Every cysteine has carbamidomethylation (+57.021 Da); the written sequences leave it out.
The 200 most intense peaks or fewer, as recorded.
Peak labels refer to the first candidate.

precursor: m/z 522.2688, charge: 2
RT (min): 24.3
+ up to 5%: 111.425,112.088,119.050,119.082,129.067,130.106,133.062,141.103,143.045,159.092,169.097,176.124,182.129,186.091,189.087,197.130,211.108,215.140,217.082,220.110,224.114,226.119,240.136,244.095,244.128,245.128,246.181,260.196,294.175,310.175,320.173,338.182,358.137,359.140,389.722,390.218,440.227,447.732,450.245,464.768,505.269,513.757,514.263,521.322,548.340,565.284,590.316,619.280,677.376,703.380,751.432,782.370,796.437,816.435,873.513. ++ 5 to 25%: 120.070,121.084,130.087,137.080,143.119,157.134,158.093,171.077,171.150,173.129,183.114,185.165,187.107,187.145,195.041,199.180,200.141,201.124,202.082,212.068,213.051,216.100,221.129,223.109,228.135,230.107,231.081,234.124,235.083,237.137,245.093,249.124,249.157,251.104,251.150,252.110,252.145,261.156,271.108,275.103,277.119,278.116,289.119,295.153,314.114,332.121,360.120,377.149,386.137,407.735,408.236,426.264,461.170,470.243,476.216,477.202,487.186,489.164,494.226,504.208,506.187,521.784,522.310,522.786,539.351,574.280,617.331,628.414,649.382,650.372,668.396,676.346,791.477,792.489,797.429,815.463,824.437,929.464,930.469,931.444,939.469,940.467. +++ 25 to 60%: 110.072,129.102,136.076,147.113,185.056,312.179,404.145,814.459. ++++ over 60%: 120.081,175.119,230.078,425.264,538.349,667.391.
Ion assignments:
- 110.072: H immonium
- 112.088: R-NH3 immonium
- 120.081: F immonium
- 121.084: F immonium+i
- 158.093: y1-NH3
- 175.119: y1
- 176.124: y1+i
- 202.082: a2
- 212.068: b2-H2O
- 213.051: b2-NH3
- 230.078: b2
- 231.081: b2+i
- 249.124: int. FE-CO
- 251.150: int. LH
- 277.119: int. FE
- 295.153: y2-NH3
- 312.179: y2
- 360.120: b3-NH3
- 377.149: b3
- 407.735: y6(2+)
- 408.236: y6(2+)+i
- 425.264: y3
- 426.264: y3+i
- 489.164: b4-NH3
- 506.187: b4
- 513.757: p-NH3(2+)
- 514.263: p-NH3(2+)+i
- 538.349: y4
- 539.351: y4+i
- 619.280: b5
- 649.382: y5-H2O
- 667.391: y5
- 668.396: y5+i
- 797.429: y6-NH3
- 814.459: y6
- 815.463: y6+i
Best hit: DNFEILHR
Assignment confidence: almost certain
Alternatives: nothing close
Chemical formula: C46H70N14O14
Mass error: +3.3 ppm
Neutral mass: 1042.523 Da
Order not shown by the fragments: D1-N2

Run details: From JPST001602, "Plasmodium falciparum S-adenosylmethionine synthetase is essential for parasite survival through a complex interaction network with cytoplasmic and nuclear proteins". The sample: organism: Plasmodium falciparum; strain: NF54; extract: streptavidin pull-down of biotinylated proteins; method: nanoLC-MS/MS Orbitrap Exploris 480 DDA positive mode. Proteins were cut into peptides with trypsin. These are HCD spectra.